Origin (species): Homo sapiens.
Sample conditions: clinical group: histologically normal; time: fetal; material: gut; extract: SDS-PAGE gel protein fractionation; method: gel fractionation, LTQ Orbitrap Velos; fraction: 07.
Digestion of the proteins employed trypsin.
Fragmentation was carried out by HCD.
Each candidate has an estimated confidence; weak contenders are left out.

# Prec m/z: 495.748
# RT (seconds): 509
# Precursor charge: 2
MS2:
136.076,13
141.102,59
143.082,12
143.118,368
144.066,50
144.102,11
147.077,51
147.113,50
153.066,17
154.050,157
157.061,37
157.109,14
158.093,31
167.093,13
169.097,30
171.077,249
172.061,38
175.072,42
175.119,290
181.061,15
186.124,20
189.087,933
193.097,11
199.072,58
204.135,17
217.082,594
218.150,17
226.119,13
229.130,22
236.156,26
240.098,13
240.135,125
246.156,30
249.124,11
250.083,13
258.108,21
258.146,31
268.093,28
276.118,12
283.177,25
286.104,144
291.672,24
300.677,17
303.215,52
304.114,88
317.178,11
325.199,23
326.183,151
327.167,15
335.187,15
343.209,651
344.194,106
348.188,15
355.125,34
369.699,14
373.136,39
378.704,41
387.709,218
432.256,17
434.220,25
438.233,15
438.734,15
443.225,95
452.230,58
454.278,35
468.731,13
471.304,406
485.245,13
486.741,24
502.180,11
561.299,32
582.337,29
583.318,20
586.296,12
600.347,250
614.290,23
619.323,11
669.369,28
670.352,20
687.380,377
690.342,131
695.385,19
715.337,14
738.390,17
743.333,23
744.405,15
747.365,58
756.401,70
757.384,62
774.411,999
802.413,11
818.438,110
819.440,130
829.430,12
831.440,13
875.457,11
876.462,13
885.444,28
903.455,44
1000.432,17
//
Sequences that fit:
- SESSEKPAR 99%
PTMs: none
Elemental formula: C39H67N13O17
Explained intensity: 76%
Protein: Conserved oligomeric Golgi complex subunit 1 (COG1, Q8WTW3)
Neutral mass: 989.481 Da
Fragment annotation: 141.10 [internal-PA-CO]; 147.08 [internal-SS-CO]; 157.06 [internal-SS-H2O]; 157.11 [y1-H2O]; 158.09 [y1-NH3]; 169.10 [internal-PA]; 175.07 [internal-SS]; 175.12 [y1]; 189.09 [a2]; 199.07 [b2-H2O]; 217.08 [b2]; 229.13 [y2-NH3]; 236.16 [y4 2+]; 240.14 [internal-EK-H2O]; 246.16 [y2]; 258.15 [internal-EK]; 276.12 [a3]; 286.10 [b3-H2O]; 291.67 [y5-H2O 2+]; 300.68 [y5 2+]; 304.11 [b3]; 325.20 [y3-H2O]; 326.18 [y3-NH3]; 335.19 [y6-H2O 2+]; 343.21 [y3]; 344.19 [y6 2+]; 373.14 [b4-H2O]; 378.70 [y7-H2O 2+]; 387.71 [y7 2+]; 443.23 [y8-H2O 2+]; 452.23 [y8 2+]; 454.28 [y4-NH3]; 471.30 [y4]; 486.74 [precursor-H2O 2+]; 502.18 [b5-H2O]; 582.34 [y5-H2O]; 583.32 [y5-NH3]; 600.35 [y5]; 669.37 [y6-H2O]; 670.35 [y6-NH3]; 687.38 [y6]; 756.40 [y7-H2O]; 757.38 [y7-NH3]; 774.41 [y7]; 885.44 [y8-H2O]; 903.46 [y8]